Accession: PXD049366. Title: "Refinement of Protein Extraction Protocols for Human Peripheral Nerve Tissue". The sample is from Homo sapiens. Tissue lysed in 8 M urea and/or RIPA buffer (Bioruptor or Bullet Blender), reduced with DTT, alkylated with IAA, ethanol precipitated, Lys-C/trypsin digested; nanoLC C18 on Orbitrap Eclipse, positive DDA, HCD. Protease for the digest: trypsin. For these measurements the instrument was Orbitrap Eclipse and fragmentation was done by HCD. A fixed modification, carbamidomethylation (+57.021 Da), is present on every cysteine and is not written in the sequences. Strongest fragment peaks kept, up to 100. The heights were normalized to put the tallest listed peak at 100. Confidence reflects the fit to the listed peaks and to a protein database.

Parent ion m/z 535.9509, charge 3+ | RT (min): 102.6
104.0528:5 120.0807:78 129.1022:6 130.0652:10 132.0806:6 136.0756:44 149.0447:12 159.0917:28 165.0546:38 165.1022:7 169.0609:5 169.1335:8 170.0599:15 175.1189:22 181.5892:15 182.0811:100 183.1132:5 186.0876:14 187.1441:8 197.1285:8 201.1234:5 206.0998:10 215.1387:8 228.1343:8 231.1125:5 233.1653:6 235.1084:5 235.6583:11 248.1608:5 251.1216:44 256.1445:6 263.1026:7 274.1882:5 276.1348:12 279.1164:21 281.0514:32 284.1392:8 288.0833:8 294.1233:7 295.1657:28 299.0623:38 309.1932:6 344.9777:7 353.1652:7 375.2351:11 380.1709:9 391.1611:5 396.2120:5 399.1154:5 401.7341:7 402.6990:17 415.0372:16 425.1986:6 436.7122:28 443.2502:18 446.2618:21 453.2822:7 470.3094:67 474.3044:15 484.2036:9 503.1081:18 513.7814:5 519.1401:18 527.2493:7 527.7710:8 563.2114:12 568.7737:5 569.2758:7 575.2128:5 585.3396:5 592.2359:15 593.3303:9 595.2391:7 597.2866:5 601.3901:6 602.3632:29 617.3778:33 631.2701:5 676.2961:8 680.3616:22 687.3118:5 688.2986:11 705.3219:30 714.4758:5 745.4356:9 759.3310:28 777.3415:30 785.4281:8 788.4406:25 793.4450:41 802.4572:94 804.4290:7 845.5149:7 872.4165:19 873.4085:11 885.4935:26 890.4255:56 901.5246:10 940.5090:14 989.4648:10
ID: FDGSANLVGQFPVVR
Confidence in the match: very high, 99%
Modified residues: none; Precursor mass error: -0.1 ppm; Explained intensity: 27%; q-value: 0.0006; Protein match: Collagen alpha-3(VI) chain (COL6A3, P12111); Taxon: Homo sapiens; Termini: one end was not made by the enzyme; Stretches of unproven order: F1-D2, G3-N6, P12-V13
Peak assignments:
y7: 802.4572
F immonium: 120.0807
y4: 470.3094
y5: 617.3778
b7: 705.3219
y1: 175.1189
b6: 592.2359
b7-NH3: 688.2986
y4²⁺: 235.6583
b10: 989.4648
y8: 901.5246
y6: 745.4356
y7-NH3: 785.4281
b2: 263.1026
y4-NH3: 453.2822
y7²⁺: 401.7341
y5²⁺: 309.1932
a2: 235.1084
b6-NH3: 575.2128
b7-H2O: 687.3118
y2: 274.1882